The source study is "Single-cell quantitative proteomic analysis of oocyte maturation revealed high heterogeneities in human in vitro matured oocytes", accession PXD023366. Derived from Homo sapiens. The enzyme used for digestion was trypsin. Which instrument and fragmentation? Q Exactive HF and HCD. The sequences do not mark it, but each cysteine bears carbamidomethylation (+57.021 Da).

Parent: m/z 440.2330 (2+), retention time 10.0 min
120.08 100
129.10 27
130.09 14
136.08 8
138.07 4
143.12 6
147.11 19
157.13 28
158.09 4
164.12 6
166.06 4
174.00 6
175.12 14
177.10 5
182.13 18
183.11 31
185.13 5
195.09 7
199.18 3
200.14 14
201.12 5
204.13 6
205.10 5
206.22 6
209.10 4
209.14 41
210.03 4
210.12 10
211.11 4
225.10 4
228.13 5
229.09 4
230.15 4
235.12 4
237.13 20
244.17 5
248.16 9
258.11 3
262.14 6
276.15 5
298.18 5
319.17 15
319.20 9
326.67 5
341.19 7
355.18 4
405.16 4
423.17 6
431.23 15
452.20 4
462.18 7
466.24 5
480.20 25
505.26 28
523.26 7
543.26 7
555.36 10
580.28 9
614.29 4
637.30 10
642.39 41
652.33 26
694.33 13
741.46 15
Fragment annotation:
147.11 y1
248.16 y2
319.20 y3
505.26 y5
652.33 y6
326.67 y6 2+
228.13 b2
129.10 y1-H2O
130.09 y1-NH3
230.15 y2-H2O
210.12 b2-H2O
211.11 b2-NH3
543.26 b5-H2O
614.29 b6-H2O
200.14 a2
431.23 parent-H2O 2+
258.11 int GEA
120.08 F immonium
Putative IDs: {"QVFGEATK": "very high"}
PTMs: none; Chemical formula: C39H62N10O13; Intensity explained: 40%; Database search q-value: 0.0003; From protein: Cathepsin D (CTSD, P07339); Protein positions: 177-184; Organism: Homo sapiens
Another precursor seems to contribute: HGGGGGGFGGGGFGSR (3+, m/z 440.87): y1 175.12, b2 195.09, y3 319.17, b6 423.17, y4 466.24, b7 480.20, y5 523.26, y6 580.28, y7 637.30, y8 694.33